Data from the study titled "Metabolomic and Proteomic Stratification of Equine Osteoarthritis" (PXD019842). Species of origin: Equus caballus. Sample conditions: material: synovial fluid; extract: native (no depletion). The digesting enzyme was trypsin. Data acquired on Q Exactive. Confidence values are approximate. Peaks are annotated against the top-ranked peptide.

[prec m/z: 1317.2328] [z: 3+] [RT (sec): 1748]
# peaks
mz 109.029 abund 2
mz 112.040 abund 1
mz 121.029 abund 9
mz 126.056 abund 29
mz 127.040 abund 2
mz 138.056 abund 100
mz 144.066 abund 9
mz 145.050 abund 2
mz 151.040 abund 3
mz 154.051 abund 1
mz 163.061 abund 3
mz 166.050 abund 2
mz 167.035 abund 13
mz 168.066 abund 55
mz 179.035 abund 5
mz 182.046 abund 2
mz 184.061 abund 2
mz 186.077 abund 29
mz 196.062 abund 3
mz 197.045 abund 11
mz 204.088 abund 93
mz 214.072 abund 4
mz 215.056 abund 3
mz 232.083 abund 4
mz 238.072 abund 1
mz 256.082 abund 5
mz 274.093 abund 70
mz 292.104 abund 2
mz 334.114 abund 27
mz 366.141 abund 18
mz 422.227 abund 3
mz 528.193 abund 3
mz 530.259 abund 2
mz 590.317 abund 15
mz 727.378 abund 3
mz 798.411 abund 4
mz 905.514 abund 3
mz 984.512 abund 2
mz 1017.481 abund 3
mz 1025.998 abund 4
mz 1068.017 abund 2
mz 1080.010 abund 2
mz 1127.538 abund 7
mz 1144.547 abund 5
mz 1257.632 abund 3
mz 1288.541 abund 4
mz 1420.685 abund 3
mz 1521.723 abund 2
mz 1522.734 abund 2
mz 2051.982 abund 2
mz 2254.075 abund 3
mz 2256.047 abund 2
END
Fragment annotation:
138.056 HexNAc fragment oxonium
204.088 HexNAc oxonium
168.066 HexNAc-2H2O oxonium
186.077 HexNAc-H2O oxonium
366.141 HexHexNAc oxonium
590.317 y6
144.066 HexNAc fragment oxonium
1127.538 Y1++
1144.547 y11
1025.998 Y0++
798.411 y8
727.378 y7
1257.632 y12
2254.075 Y1
1420.685 y13
422.227 y4
528.193 Hex2HexNAc oxonium
530.259 b5
1522.734 y14 M+1
984.512 y10
1521.723 y14
Candidate: SSLNQTYIC[+57.0215]SVAHPASSTK plus an N-glycan near 1899 Da; its composition is open
Conf.: strong, 90%